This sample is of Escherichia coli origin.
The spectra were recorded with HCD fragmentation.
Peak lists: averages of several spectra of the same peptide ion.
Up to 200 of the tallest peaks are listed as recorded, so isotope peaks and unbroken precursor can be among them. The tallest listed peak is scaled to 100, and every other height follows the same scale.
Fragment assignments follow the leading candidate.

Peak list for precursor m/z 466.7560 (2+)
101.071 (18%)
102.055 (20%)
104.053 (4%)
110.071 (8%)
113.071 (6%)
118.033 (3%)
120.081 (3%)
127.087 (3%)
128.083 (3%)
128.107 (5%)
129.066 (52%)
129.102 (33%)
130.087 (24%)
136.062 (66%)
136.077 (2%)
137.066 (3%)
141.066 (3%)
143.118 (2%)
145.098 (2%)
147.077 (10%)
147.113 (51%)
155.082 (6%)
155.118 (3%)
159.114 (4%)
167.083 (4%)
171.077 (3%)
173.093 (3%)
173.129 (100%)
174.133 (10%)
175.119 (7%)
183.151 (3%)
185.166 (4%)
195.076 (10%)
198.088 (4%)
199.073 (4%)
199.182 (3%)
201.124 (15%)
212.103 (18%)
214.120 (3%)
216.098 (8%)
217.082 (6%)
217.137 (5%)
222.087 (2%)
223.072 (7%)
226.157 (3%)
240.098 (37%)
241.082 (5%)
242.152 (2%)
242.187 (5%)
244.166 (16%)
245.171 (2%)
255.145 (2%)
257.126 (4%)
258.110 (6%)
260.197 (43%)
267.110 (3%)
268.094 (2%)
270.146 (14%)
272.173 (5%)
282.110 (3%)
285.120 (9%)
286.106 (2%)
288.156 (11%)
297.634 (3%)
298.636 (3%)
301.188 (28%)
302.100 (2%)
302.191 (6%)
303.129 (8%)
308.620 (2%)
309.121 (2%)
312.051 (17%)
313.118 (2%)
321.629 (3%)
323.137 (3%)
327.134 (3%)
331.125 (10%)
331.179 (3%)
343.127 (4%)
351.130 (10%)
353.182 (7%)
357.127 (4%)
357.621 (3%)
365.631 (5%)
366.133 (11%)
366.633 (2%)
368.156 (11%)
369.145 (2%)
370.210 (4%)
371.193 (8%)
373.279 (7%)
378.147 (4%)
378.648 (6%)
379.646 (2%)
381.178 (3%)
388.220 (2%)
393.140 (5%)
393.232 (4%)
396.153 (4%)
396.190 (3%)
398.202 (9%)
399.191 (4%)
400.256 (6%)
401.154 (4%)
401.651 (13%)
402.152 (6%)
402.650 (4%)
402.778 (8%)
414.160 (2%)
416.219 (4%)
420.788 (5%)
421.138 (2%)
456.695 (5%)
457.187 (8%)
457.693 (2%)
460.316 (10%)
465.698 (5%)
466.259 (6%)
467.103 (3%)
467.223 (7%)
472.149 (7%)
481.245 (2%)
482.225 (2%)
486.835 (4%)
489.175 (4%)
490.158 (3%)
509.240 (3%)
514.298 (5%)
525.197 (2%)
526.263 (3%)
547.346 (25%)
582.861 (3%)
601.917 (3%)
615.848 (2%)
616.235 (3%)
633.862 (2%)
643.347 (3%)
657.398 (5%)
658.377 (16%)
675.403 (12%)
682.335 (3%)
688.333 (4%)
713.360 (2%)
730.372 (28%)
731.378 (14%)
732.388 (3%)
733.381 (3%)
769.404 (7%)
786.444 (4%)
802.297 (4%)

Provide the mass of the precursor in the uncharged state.
931.497 Da, calculated as (m/z − 1.00728) × 2.

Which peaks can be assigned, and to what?
y1 +K at 147.113, y2 +L at 260.197, y3 +I at 373.279, y4 +S at 460.316, y5 +S at 547.346, y6 +Q at 675.403, b2 +EQ at 258.110, y1-H2O at 129.102, y1-NH3 at 130.087, y2-H2O at 242.187, y6-H2O at 657.398, y6-NH3 at 658.377, y7-NH3 at 786.444, y7-H2O++ at 393.232, b2-H2O at 240.098, b2-NH3 at 241.082, b3-H2O at 368.156, b3-NH3 at 369.145, a1 at 102.055, SSI-H2O internal at 270.146, QSS-H2O internal at 285.120, SSI internal at 288.156, QSS internal at 303.129, QSSI internal at 416.219, imm Q at 101.071

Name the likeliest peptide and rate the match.
EQQSSILK
Confidence: 0.99

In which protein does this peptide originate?
Molybdenum import ATP-binding protein ModC (modC, P09833), residues 229 to 236.

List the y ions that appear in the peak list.
y1, y2, y3, y4, y5 and y6.

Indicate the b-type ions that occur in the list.
b2.

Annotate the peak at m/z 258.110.
The peak at m/z 258.110 comes from b2, that is, the first 2 residues (EQ), charge 1+.